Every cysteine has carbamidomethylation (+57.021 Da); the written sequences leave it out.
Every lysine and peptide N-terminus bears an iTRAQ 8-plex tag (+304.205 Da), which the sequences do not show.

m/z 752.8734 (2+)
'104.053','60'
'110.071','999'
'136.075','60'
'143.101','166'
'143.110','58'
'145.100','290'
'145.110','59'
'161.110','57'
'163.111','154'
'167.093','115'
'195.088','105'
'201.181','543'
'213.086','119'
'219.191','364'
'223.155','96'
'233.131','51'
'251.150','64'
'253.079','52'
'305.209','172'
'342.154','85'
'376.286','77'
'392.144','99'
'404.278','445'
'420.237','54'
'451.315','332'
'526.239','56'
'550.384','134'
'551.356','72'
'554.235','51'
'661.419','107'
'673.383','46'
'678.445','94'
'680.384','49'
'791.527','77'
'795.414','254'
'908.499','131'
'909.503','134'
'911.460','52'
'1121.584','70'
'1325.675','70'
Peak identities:
  420.237 b1 +D
  911.460 b5
  136.075 imm(Y)
First choice: DWASFVGNAAY (0.30)
Measured neutral mass: 1503.732 Da

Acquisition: The origin of the sample is Penaeus vannamei. Sample conditions: material: hepatopancreas; treatment: white spot syndrome virus infection; time: 12 h post infection. For digestion, trypsin was used. Source instrument: Q Exactive HF.